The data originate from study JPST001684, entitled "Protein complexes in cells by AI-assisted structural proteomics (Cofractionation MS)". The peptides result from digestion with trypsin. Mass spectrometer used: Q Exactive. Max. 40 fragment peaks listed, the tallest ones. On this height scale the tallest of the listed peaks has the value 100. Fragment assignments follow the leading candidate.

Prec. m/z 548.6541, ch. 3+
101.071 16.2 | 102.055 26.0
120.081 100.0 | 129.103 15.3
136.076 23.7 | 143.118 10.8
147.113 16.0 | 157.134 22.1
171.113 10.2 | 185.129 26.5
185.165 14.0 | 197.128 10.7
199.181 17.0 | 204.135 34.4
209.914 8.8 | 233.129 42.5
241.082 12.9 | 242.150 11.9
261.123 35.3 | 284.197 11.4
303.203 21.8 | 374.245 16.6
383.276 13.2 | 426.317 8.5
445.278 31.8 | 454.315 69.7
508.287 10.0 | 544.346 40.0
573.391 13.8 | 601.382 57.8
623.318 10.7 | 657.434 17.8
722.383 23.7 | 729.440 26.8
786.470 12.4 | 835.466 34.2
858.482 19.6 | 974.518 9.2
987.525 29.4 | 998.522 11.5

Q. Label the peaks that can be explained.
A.
| m/z | ion |
|---|---|
| 101.071 | immonium Q |
| 102.055 | immonium E |
| 120.081 | immonium F |
| 129.103 | y1-H2O+ |
| 143.118 | VA-CO internal |
| 147.113 | y1+ |
| 157.134 | IA-CO internal |
| 171.113 | VA internal |
| 185.129 | IA internal |
| 204.135 | y2+ |
| 242.150 | VAA internal |
| 284.197 | IVA internal |
| 303.203 | y3+ |
| 374.245 | y4+ |
| 383.276 | b3+ |
| 426.317 | a4+ |
| 445.278 | y5+ |
| 454.315 | b4+ |
| 544.346 | y6+ |
| 573.391 | a5+ |
| 601.382 | b5+ |
| 657.434 | y7+ |
| 729.440 | b6+ |
| 786.470 | y8+ |
| 858.482 | b7+ |
| 987.525 | b8+ |

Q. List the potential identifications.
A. RLIAFQEEIVAAVGK
Chance of being right: 99%

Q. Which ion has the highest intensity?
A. What appears at m/z 120.081 is immonium F, namely the immonium ion of phenylalanine.

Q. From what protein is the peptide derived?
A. Polyribonucleotide nucleotidyltransferase (pnp, P50849), residues 214 to 228.

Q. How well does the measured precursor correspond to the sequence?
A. From the calculated m/z, 548.6542, an error of -0.1 ppm follows.

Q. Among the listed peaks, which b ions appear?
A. b3, b4, b5, b6, b7 and b8.